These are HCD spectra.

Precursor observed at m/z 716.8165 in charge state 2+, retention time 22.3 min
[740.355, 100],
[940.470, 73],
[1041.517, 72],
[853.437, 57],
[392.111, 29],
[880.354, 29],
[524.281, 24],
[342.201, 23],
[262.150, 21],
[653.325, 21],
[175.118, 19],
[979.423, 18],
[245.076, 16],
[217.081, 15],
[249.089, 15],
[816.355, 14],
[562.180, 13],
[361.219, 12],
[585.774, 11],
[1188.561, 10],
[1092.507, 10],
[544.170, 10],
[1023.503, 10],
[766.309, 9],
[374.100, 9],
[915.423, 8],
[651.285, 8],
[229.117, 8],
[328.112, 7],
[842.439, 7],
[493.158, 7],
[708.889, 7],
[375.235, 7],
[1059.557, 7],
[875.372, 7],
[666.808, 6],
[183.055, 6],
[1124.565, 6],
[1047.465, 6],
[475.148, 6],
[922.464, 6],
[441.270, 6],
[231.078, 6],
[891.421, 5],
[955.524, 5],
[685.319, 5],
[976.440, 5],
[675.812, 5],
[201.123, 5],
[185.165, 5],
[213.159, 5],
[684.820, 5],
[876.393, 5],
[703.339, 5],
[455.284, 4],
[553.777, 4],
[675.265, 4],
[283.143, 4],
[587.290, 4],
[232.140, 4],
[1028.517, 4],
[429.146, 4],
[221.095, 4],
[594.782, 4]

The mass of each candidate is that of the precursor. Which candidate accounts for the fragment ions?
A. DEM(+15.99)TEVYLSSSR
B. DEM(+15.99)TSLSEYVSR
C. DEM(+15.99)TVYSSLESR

(B)

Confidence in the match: 99%
Annotation:
175.118  y1
201.123  internal SL
217.081  a2
221.095  internal M(+15.99)T-28
231.078  internal M(+15.99)T-18
245.076  b2
249.089  internal M(+15.99)T
262.150  y2
328.112  b3-64
361.219  y3
374.100  b3-18
392.111  b3
475.148  b4-18
493.158  b4
524.281  y4
562.180  b5-18
585.774  y10-18^2
594.782  y10^2
653.325  y5
675.265  b6-18
684.820  precursor-64^2
685.319  precursor-64^2 iso1
740.355  y6
853.437  y7
922.464  y8-18
940.470  y8
1023.503  y9-18
1041.517  y9
1188.561  y10